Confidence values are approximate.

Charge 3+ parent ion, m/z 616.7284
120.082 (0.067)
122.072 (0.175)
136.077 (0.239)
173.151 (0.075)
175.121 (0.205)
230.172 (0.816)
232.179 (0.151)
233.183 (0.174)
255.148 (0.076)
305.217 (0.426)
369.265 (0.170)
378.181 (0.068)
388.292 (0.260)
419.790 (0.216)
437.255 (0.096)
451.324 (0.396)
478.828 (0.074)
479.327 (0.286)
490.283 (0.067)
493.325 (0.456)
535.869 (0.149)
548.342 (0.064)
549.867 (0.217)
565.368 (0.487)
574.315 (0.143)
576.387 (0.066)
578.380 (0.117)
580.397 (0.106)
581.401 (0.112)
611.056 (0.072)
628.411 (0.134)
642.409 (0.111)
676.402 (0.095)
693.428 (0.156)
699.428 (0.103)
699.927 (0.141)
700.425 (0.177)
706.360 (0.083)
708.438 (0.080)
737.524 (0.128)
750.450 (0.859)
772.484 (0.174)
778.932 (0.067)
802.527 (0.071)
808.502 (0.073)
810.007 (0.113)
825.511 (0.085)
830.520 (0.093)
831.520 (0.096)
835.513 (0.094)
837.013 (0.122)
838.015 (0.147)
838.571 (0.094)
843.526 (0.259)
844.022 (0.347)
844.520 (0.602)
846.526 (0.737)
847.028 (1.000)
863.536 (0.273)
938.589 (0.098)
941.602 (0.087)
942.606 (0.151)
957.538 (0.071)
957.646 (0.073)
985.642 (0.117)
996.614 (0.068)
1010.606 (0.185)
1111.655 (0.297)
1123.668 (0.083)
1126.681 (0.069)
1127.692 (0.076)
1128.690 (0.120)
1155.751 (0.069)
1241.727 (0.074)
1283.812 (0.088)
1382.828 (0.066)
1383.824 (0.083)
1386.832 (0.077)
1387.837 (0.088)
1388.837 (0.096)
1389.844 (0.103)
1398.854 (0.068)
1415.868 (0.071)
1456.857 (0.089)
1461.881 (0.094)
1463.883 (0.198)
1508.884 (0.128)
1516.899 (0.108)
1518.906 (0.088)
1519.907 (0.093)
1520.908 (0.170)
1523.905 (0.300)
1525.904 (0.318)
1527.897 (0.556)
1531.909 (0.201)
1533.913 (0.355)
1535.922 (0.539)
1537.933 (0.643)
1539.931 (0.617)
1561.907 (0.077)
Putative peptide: (tmtpro)-K(tmtpro)TFLGQNK(tmtpro)
Conf.: firm, 99%
Elemental formula: C66[13C]21H145N15[15N]6O21 | Monoisotopic mass: 1847.1451 Da | Matched intensity: 29% | Cleavages seen: 7 of 7 | Residues whose order the peaks leave open: none
Fragment ions: 451.324: y1, 565.368: y2, 693.428: y3, 750.450: y4, 863.536: y5, 1010.606: y6, 1111.655: y7, 737.524: b1, 369.265: b1^2, 838.571: b2, 419.790: b2^2, 985.642: b3, 493.325: b3^2, 549.867: b4^2, 1155.751: b5, 578.380: b5^2, 1283.812: b6, 642.409: b6^2, 699.428: b7^2, 548.342: y2-NH3, 676.402: y3-NH3, 957.646: a3, 611.056: prec-NH3^3, 120.082: immonium F, 305.217: cleaved tag, 699.927: b7^2 isotope, 700.425: b7^2 2nd isotope

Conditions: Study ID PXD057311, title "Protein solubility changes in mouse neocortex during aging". Species sampled: Mus musculus. The sample: run type: fraction series; material: neocortex; fraction: basic pH fraction 42. The proteins had been digested by trypsin. These are HCD spectra acquired on Orbitrap Exploris 480.